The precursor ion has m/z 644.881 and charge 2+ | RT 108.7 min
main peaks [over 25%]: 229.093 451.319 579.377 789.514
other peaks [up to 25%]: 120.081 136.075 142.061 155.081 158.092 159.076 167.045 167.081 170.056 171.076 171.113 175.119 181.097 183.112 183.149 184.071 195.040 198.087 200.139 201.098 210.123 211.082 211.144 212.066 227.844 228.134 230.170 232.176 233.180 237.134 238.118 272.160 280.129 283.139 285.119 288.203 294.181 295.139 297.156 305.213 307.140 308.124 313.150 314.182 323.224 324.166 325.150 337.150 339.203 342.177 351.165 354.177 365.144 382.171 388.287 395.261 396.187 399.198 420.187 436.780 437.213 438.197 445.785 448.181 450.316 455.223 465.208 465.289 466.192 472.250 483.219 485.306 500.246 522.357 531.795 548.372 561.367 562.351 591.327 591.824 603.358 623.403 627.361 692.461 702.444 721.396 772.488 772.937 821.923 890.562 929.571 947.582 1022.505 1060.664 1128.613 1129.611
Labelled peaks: 451.319 y1; 579.377 y2; 692.461 y3; 789.514 y4; 395.261 y4++; 890.562 y5; 445.785 y5++; 947.582 y6; 1060.664 y7; 229.093 b2; 342.177 b3; 399.198 b4; 500.246 b5; 561.367 y2-H2O; 562.351 y2-NH3; 772.488 y4-NH3; 436.780 y5-H2O++; 929.571 y6-H2O; 465.289 y6-H2O++; 211.082 b2-H2O; 212.066 b2-NH3; 324.166 b3-H2O; 325.150 b3-NH3; 382.171 b4-NH3; 483.219 b5-NH3; 201.098 a2; 314.182 a3; 472.250 a5; 159.076 int. GT; 171.113 int. LG; 183.149 int. PL-CO; 200.139 int. NL-CO; 211.144 int. PL; 228.134 int. NL; 272.160 int. LGT; 339.203 int. PLQ; 305.213 tag ion
Matches:
#1 NNLGTPLQK(tmtpro): 0.99
Formula: C50[13C]7H98N14[15N]2O17 | Monoisotopic mass: 1287.7471 Da | Bonds covered: 7 of 8 | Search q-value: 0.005 | Species: Homo sapiens

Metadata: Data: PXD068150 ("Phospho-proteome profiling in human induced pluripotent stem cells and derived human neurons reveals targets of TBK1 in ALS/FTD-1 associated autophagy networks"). Biological source: Homo sapiens. The sample: method: TMTpro 18-plex, Orbitrap HCD MS2. Proteolysis was carried out with trypsin. Fragmented by HCD.